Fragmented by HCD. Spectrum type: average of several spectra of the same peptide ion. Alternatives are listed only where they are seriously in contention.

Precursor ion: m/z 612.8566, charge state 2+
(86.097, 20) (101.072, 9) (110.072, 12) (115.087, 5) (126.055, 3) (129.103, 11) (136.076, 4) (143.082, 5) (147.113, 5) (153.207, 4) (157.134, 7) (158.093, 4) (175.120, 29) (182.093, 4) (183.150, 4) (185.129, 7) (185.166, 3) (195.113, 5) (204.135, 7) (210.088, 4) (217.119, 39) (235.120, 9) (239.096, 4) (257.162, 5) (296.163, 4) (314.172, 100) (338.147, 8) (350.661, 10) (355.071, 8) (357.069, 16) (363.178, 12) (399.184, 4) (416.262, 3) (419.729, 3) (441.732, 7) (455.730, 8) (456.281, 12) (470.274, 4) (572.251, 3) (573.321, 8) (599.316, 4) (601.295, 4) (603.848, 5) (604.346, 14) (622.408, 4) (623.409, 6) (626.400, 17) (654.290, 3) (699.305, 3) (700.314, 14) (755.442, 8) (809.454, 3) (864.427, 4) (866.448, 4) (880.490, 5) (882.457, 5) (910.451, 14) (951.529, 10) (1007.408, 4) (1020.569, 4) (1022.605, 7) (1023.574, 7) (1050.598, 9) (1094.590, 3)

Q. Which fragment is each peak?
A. y1+ 175.120; y4+ 416.262; y6+ 626.400; y7+ 755.442; y8++ 456.281; b2+ 185.129; b3+ 314.172; b4+ 470.274; b5+ 599.316; b7+ 809.454; b8+ 880.490; b9+ 951.529; b10+ 1050.598; y1-NH3+ 158.093; y2-NH3+ 257.162; y10-NH3+ 1094.590; b3-H2O+ 296.163; a2+ 157.134; a10+ 1022.605; parent-H2O++ 603.848; parent-NH3++ 604.346; internal AA-CO 115.087; internal AA 143.082; L/I immonium 86.097

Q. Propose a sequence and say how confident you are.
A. LAEREPIAAVR
Confidence in the match: very high, 99%

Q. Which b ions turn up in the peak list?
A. b2, b3, b4, b5, b7, b8, b9 and b10.